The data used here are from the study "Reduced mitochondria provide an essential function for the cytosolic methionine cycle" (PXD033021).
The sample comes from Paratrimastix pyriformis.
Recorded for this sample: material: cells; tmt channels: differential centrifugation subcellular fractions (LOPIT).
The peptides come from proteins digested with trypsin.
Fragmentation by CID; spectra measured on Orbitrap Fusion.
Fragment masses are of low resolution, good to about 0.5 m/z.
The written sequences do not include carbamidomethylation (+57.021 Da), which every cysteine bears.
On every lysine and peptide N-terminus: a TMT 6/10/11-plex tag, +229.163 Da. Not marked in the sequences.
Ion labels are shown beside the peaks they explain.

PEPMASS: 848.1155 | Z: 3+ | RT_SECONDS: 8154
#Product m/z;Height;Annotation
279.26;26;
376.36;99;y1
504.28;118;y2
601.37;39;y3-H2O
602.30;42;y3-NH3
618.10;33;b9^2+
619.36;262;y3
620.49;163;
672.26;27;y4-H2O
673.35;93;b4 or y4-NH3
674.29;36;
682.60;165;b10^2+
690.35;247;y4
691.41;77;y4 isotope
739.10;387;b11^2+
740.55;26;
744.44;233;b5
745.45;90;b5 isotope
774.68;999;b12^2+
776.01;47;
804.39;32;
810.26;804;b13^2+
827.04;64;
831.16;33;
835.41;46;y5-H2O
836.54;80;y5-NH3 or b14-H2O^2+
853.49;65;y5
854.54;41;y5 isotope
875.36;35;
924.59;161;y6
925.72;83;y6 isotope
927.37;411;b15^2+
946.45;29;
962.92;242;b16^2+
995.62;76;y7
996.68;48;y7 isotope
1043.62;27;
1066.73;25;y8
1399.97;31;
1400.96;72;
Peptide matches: {"CVALAPTYEELAAAYADQK": 0.99}
PTMs: only the fixed ones
Elemental formula: C108[13C]8H182N24[15N]2O35S
Calculated mass: 2541.3191 Da
Cleavages seen: 11 of 18
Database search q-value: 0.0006
Protein's organism: Paratrimastix pyriformis
Precursor neutral mass: 2541.325 Da
Specificity: one end was not made by the enzyme
Residues whose order the peaks leave open: C1-A5, P6-E9